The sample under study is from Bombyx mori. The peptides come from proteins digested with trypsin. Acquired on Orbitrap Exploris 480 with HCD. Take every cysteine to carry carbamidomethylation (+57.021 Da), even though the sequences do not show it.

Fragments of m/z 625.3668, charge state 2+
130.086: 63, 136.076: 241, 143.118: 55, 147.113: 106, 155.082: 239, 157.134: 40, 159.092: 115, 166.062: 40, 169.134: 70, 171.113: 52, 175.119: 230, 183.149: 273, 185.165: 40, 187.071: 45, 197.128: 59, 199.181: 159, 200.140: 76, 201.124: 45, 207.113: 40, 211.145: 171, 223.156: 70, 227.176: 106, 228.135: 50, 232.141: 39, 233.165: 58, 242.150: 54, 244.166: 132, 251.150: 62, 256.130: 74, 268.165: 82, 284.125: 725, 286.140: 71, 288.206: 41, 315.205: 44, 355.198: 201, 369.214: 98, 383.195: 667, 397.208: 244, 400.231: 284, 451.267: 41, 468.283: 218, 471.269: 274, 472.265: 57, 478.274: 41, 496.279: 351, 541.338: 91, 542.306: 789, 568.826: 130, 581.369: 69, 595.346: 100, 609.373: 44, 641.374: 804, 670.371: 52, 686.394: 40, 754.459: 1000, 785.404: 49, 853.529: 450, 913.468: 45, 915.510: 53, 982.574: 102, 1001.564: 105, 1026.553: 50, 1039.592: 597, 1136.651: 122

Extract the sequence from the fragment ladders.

The precursor has m/z 625.3668 and charge 2+, which gives a neutral mass of 1248.719 Da.

Here is the y series, read from the C-terminus and starting from water plus a proton (19.018):
y1 175.119: +156.101 = R
y 400.231: +225.112 = possibly P + Q
y 471.269: +71.038 = A
y 542.306: +71.037 = A
y 641.374: +99.068 = V
y 754.459: +113.085 = L/I
y 853.529: +99.070 = V
y 982.574: +129.045 = E
y 1039.592: +57.018 = G
y 1136.651: +97.059 = P
From: last y ion; to: whole peptide (MH+); difference: 113.08 = L/I

b series read N-terminus first; origin at a proton (1.007):
b2 211.145: +210.138 = possibly L/I + P
b3 268.165: +57.020 = G
b4 397.208: +129.043 = E
b5 496.279: +99.071 = V

Putting the steps together: LPGEVLVAA{225.112}R. This is not a full sequence. Any L could be I.

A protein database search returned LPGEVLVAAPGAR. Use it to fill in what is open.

Gap 225.112 -> PGA (225.111)
The whole peptide comes to 1248.719 Da, against 1248.719 measured.

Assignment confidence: 0.99
Peak annotations: 143.118 int. VA-CO, 155.082 int. PG, 171.113 int. VA, 175.119 y1, 183.149 a2, 187.071 int. GE, 211.145 b2, 242.150 int. VAA, 268.165 b3, 284.125 int. PGE, 286.140 int. GEV, 369.214 a4, 383.195 int. PGEV, 397.208 b4, 400.231 y4, 468.283 a5, 471.269 y5, 496.279 b5, 542.306 y6, 568.826 y12++, 595.346 int. PGEVLV, 641.374 y7, 754.459 y8, 853.529 y9, 982.574 y10, 1039.592 y11, 1136.651 y12